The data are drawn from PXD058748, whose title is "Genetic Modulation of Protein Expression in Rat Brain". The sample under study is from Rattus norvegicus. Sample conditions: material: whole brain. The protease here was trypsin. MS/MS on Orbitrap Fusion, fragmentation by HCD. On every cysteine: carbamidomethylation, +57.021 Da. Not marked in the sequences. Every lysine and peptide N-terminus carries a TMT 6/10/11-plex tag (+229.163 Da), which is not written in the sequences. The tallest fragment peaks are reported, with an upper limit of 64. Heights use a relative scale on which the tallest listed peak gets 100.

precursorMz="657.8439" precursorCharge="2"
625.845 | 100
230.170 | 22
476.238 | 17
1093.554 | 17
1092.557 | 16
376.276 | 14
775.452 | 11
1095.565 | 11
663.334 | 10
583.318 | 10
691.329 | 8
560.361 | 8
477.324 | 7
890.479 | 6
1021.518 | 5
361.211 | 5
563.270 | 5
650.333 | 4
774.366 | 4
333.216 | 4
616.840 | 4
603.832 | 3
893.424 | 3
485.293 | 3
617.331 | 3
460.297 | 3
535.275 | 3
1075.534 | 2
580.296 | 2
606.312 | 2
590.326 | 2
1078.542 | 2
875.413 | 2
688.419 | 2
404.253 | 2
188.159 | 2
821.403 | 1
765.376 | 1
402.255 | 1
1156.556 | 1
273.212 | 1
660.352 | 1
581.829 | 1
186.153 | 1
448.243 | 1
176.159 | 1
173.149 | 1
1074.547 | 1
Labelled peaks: 625.845 prec-CH4SO++; 230.170 whole tag; 476.238 b2+; 376.276 y1+; 775.452 y5-CH4SO+; 663.334 a4+; 691.329 b4+; 560.361 y3-CH4SO+; 477.324 y2+; 890.479 y6-CH4SO+; 361.211 b1+; 563.270 b3+; 774.366 b5-CH4SO+; 333.216 a1+; 460.297 y2-NH3+; 535.275 a3+; 875.413 b6-CH4SO+; 688.419 y4-CH4SO+; 448.243 a2+
Best match: MDSQM[+15.9949]TK
Match confidence: very high, 99%
Close rivals: none close
Theoretical neutral mass: 1313.6725 Da | Matched intensity: 68% | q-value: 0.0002 | Species: Rattus norvegicus